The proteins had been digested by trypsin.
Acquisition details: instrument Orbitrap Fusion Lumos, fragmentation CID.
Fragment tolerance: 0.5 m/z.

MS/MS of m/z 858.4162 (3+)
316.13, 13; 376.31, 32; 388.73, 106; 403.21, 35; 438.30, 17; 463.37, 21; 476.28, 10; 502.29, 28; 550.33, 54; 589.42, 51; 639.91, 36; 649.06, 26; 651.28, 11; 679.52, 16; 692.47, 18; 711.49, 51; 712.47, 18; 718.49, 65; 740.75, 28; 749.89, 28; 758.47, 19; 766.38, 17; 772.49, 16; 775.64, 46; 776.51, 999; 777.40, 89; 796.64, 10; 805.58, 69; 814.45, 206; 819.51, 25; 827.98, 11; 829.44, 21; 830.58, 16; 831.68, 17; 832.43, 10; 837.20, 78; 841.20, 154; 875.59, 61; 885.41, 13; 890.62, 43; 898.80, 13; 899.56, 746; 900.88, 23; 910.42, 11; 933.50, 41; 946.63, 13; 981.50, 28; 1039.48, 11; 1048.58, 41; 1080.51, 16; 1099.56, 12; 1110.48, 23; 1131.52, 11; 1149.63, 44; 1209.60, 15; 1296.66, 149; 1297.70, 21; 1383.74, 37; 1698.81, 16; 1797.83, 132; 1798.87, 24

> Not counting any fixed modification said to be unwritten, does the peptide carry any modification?
Yes, this peptide carries a TMT 6/10/11-plex tag on the N-terminus and a TMT 6/10/11-plex tag on K19.

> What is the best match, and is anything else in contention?
  (tmt)-MDIETNDTFSDEAVPESSK(tmt) (confidence 0.99)

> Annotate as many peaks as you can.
[(376.31, "y1"), (463.37, "y2"), (550.33, "y3"), (776.51, "y5"), (388.73, "y5 2+"), (875.59, "y6"), (946.63, "y7"), (476.28, "b2"), (589.42, "b3"), (718.49, "b4"), (819.51, "b5"), (933.50, "b6"), (1048.58, "b7"), (1149.63, "b8"), (1296.66, "b9"), (649.06, "b9 2+"), (1383.74, "b10"), (749.89, "b11 2+"), (814.45, "b12 2+"), (1698.81, "b13"), (1797.83, "b14"), (899.56, "b14 2+"), (805.58, "b12-H2O 2+"), (841.20, "b13-H2O 2+"), (890.62, "b14-H2O 2+"), (777.40, "y5 M+1"), (1297.70, "b9 M+1"), (1798.87, "b14 M+1")]

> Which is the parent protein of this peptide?
Nibrin (NBN, O60934), residues 595 to 613.

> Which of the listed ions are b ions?
b2, b3, b4, b5, b6, b7, b8, b9, b10, b11, b12, b13 and b14.

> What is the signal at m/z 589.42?
The identity of the m/z 589.42 peak is b3: the first 3 residues (MDI), charge 1+.